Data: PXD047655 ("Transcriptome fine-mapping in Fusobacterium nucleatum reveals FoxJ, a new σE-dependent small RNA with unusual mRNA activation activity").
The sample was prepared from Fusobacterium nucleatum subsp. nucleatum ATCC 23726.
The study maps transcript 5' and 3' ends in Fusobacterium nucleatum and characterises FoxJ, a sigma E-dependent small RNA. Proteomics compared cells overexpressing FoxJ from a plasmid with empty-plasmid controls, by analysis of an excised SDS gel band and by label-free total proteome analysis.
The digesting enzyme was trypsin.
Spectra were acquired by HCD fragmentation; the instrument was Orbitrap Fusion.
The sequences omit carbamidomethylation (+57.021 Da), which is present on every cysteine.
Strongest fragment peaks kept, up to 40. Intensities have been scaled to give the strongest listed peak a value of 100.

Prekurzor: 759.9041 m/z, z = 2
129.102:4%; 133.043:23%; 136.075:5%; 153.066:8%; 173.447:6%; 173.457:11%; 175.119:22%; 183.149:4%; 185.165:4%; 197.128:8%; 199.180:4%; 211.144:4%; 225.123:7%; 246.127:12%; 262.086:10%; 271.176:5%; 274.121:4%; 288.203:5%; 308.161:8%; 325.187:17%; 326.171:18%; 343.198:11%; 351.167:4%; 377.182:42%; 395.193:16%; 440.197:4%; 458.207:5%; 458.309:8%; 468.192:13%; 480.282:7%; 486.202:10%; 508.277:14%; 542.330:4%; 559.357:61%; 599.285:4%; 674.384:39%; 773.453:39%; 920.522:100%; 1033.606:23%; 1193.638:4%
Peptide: (pyro)-QLTCIFVDTGLLR (high, 99%)
Modifications: cyclisation to pyroglutamate on the N-terminus | Molecular formula: C68H111N17O20S | Theoretical neutral mass: 1517.7912 Da | Precursor mass error: +1.6 ppm | Backbone bonds with an ion: 10 of 12 | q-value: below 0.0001 | Source protein: GMP synthase [glutamine-hydrolyzing] (guaA, Q8RDR4) | Protein positions: 242-254 | Measured neutral mass: 1517.794 Da
Fragment matches: imm. C(cam) 133.043, y1+ 175.119, a2+ 197.128, b2+ 225.123, internal CI-CO 246.127, internal TC 262.086, y2-NH3+ 271.176, internal CI 274.121, y2+ 288.203, b3-H2O+ 308.161, b3+ 326.171, a4+ 458.207, y4+ 458.309, b4-H2O+ 468.192, b4+ 486.202, y5-NH3+ 542.330, y5+ 559.357, b5+ 599.285, y6+ 674.384, y7+ 773.453, y8+ 920.522, y9+ 1033.606, y10+ 1193.638